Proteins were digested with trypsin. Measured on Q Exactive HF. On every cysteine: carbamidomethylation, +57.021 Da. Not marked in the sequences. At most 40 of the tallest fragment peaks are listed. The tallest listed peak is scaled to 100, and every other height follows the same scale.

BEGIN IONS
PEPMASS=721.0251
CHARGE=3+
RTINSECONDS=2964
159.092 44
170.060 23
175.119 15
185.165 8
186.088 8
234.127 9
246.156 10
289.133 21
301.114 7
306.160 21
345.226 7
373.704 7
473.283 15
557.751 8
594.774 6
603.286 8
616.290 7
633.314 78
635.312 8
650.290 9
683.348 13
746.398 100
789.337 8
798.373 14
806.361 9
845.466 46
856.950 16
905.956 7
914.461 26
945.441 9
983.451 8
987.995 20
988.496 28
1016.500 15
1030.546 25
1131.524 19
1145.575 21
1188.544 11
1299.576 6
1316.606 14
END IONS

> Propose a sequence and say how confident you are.
  WFDNRSPIDGQVICQVAR: very high

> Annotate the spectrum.
y1+ at 175.119 | y2+ at 246.156 | y3+ at 345.226 | y4+ at 473.283 | y5+ at 633.314 | y6+ at 746.398 | y6++ at 373.704 | y7+ at 845.466 | y9+ at 1030.546 | y10+ at 1145.575 | y15++ at 856.950 | y16++ at 914.461 | y17++ at 987.995 | b6+ at 806.361 | b8+ at 1016.500 | b9+ at 1131.524 | b10+ at 1188.544 | b10++ at 594.774 | b11+ at 1316.606 | y5-NH3+ at 616.290 | y16-NH3++ at 905.956 | b6-NH3+ at 789.337 | b9-NH3++ at 557.751 | b11-NH3+ at 1299.576 | b11-NH3++ at 650.290 | a2+ at 306.160 | a8+ at 988.496 | int. GQ at 186.088 | int. DGQ at 301.114 | W immonium at 159.092

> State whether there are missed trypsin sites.
After R5; 1 in total.

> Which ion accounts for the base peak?
The peak at m/z 746.398 is the ion y6+, which here means the last 6 residues (ICQVAR), charge 1+.

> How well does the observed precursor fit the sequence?
Since the calculated m/z is 721.0251, the error works out to 0.0 ppm.

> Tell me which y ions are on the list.
y1, y2, y3, y4, y5, y6, y7, y9, y10, y15, y16 and y17.